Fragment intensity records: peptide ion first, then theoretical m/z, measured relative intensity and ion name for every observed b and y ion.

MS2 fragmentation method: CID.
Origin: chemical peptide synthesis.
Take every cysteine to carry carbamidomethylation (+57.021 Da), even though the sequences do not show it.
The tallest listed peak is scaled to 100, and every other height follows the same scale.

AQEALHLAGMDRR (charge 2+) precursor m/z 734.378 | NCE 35
329.146 7 b3
331.220 50 y2
382.208 1 b7++
400.183 5 b4
478.248 7 y8++
511.758 1 b10++
513.267 5 b5
534.790 7 y9++
569.271 2 b11++
570.309 48 y10++
577.287 4 y4
634.309 23 y5
634.830 14 y11++
647.322 5 b12++
650.326 23 b6
698.859 4 y12++
705.346 18 y6
763.410 24 b7
818.430 5 y7
834.447 20 b8
891.468 7 b9
955.489 3 y8
1022.509 7 b10
1068.573 4 y9
1137.536 100 b11
1139.610 3 y10
1268.653 1 y11
1293.637 21 b12

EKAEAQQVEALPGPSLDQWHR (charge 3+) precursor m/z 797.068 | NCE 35
312.178 3 y2
313.662 2 y4++
329.182 2 b3
427.717 2 y6++
442.727 2 b8++
458.225 2 b4
471.233 1 y7++
498.257 6 y3
507.249 3 b9++
519.759 14 y8++
529.262 4 b5
542.767 8 b10++
548.270 6 y9++
596.797 100 y10++
599.309 4 b11++
626.316 11 y4
647.836 1 b12++
653.339 12 y11++
657.320 4 b6
676.346 2 b13++
688.857 7 y12++
724.873 2 b14++
741.343 10 y5
753.378 11 y13++
768.389 3 b15++
785.379 15 b7
824.931 1 b16++
854.427 5 y6
866.942 5 y15++
882.444 2 b17++
884.447 4 b8
930.971 3 y16++
941.459 4 y7
966.490 10 y17++
1013.490 3 b9
1031.011 6 y18++
1038.512 13 y8
1039.513 9 b19++
1066.530 33 y19++
1084.527 11 b10
1095.533 12 y9
1108.043 4 b20++
1192.586 70 y10
1197.611 35 b11
1305.670 2 y11
1351.685 3 b13
1376.707 1 y12

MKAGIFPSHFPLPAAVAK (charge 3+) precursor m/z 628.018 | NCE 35
260.143 7 b2
331.180 3 b3
383.745 5 y8++
457.279 7 y9++
485.252 9 b9++
501.285 6 b5
525.808 3 y10++
556.345 8 y6
558.787 72 b10++
607.313 3 b11++
617.851 7 y12++
648.354 3 b6
663.855 4 b12++
669.429 2 y7
691.385 17 y13++
747.927 3 y14++
766.482 60 y8
776.438 25 y15++
783.419 2 b15++
811.956 100 y16++
832.439 3 b8
868.471 3 b17++
876.004 4 y17++
913.551 8 y9
969.497 5 b9
1116.566 4 b10

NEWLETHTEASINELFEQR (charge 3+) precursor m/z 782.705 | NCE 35
244.093 6 b2
303.178 10 y2
346.690 2 y5++
411.211 1 y6++
430.172 14 b3
432.220 20 y3
468.233 8 y7++
506.230 2 b8++
524.775 12 y8++
543.256 8 b4
568.291 11 y9++
570.751 15 b9++
579.289 70 y4
603.809 18 y10++
606.270 15 b10++
649.786 29 b11++
668.331 3 y11++
672.299 5 b5
692.373 49 y5
706.328 45 b12++
718.854 2 y12++
763.350 17 b13++
773.346 52 b6
821.415 23 y6
827.871 55 b14++
837.908 10 y14++
884.413 45 b15++
902.429 18 y15++
910.405 3 b7
935.458 100 y7
957.947 29 b16++
958.971 43 y16++
1011.453 2 b8
1022.468 20 b17++
1048.542 14 y8
1052.011 81 y17++
1086.498 17 b18++
1116.532 2 y18++
1135.574 10 y9
1140.496 11 b9
1206.611 6 y10
1211.533 15 b10
1298.565 11 b11
1411.649 9 b12

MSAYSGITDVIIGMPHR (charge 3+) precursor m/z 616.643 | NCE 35
219.080 9 b2
290.117 9 b3
409.231 27 y3
453.180 7 b4
519.282 1 y9++
540.271 16 y4
597.293 37 y5
698.374 51 y13++
710.377 26 y6
779.906 43 y14++
815.424 100 y15++
823.461 10 y7
858.941 70 y16++
922.529 3 y8
926.392 4 b9
1025.461 10 b10
1138.604 10 y10
1308.709 4 y12

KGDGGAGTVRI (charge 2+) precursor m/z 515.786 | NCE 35
186.124 5 b2
288.203 5 y2
301.151 30 b3
358.172 5 b4
387.271 5 y3
415.194 3 b5
450.238 73 b10++
451.738 11 y10++
486.231 14 b6
488.319 5 y4
545.341 32 y5
616.378 14 y6
644.300 5 b8
673.399 16 y7
730.421 73 y8
743.368 8 b9
845.448 30 y9
902.469 100 y10

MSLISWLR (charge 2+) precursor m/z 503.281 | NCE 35
175.119 3 y1
219.080 13 b2
288.203 7 y2
332.164 21 b3
394.245 9 y6++
437.761 2 y7++
445.248 34 b4
474.282 26 y3
532.280 6 b5
561.314 100 y4
674.398 55 y5
718.359 3 b6
787.482 48 y6
831.443 3 b7
874.515 24 y7

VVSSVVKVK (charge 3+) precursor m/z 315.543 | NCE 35
147.113 9 y1
199.144 15 b2
286.176 2 b3
373.208 13 b4
373.742 100 y7++
374.276 27 y3
399.758 4 b8++
423.276 30 y8++
473.345 3 y4
572.413 2 y5

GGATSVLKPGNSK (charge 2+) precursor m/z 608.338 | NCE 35
186.087 1 b3
234.145 2 y2
287.135 7 b4
348.188 1 y3
374.167 5 b5
405.209 3 y4
421.758 2 y8++
465.274 15 y9++
473.235 11 b6
502.262 100 y5
515.798 27 y10++
551.317 15 y11++
579.828 1 y12++
586.320 17 b7
630.357 58 y6
714.414 8 b8
743.441 90 y7
811.467 2 b9
842.509 24 y8
929.541 31 y9
982.532 6 b11
1030.589 4 y10
1069.564 6 b12

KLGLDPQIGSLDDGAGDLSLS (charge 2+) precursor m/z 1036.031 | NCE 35
412.292 5 b4
419.250 2 y4
527.319 60 b5
534.277 1 y5
591.298 3 y6
624.372 6 b6
662.336 2 y7
676.856 1 b13++
719.357 14 y8
740.886 4 b15++
752.430 22 b7
769.396 2 b16++
826.910 29 b17++
834.384 16 y9
865.514 90 b8
883.452 49 b18++
922.536 16 b9
926.968 37 b19++
949.411 42 y10
983.510 100 b20++
1009.568 26 b10
1062.495 12 y11
1122.652 79 b11
1149.527 8 y12
1206.548 54 y13
1237.679 37 b12
1319.633 16 y14
1352.706 35 b13
1409.727 6 b14
1447.691 1 y15
1480.764 16 b15
1537.786 6 b16
1544.744 67 y16
1652.813 10 b17
1659.771 7 y17
1765.897 5 b18
1829.876 3 y19
1852.929 1 b19

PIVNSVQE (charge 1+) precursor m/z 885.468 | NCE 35
276.119 11 y2
310.213 17 b3
375.187 4 y3
424.255 62 b4
462.219 1 y4
511.287 40 b5
576.262 24 y5
610.356 76 b6
675.331 29 y6
738.414 100 b7
788.415 3 y7

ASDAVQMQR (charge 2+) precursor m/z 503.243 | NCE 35
159.076 3 b2
175.119 12 y1
274.103 15 b3
281.642 2 y4++
303.178 15 y2
331.176 3 y5++
345.140 32 b4
424.208 15 y7++
434.218 35 y3
444.209 45 b5
467.724 10 y8++
562.277 100 y4
572.267 13 b6
661.345 50 y5
703.308 8 b7
732.382 17 y6
831.367 8 b8
847.409 17 y7